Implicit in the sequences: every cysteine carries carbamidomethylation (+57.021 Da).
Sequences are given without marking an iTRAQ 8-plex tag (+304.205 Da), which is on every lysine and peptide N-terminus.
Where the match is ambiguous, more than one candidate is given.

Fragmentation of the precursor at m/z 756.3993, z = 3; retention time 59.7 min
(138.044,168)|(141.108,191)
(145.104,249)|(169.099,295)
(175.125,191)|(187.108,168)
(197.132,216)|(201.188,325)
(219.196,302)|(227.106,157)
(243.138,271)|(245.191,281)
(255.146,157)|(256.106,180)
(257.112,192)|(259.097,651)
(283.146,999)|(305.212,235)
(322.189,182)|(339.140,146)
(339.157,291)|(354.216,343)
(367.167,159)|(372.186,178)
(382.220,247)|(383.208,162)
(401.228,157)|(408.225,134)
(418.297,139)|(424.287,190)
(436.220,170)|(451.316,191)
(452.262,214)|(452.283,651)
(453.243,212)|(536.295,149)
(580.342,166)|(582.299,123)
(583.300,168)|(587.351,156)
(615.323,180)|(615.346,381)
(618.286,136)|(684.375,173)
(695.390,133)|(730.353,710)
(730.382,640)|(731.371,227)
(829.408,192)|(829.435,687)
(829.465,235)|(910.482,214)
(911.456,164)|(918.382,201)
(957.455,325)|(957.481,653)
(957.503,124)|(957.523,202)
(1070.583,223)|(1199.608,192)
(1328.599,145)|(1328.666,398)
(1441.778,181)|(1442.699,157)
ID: FYN[Deamidated]VQIEELPANVAELL
Posterior probability: 99%
Formula: C98[13C]7H163N22[15N]O32
Calculated monoisotopic mass: 2266.2040 Da
Precursor mass error: -12.3 ppm
Bonds covered: 10 of 16
Residues the ladder does not order: P10-E15
Peak assignments:
y2 245.191
cleaved tag 305.212
a1 424.287
b1 452.283
a2 587.351
b2 615.346
b3 730.382
b4 829.435
b5 957.503
b6 1070.583
b7 1199.608
b8 1328.666
b9 1441.778

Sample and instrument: Sampled organism(s): Arachis hypogaea. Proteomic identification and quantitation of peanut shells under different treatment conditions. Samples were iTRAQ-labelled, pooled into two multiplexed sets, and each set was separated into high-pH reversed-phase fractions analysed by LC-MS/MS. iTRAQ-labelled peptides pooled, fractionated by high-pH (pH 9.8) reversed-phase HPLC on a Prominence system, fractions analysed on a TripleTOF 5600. Recorded for this sample: run type: fraction series; material: shell; extract: high-pH reversed-phase peptide fraction; itraq channels: mixed treatment conditions. Protease: trypsin. The mass spectrometer was TripleTOF 5600.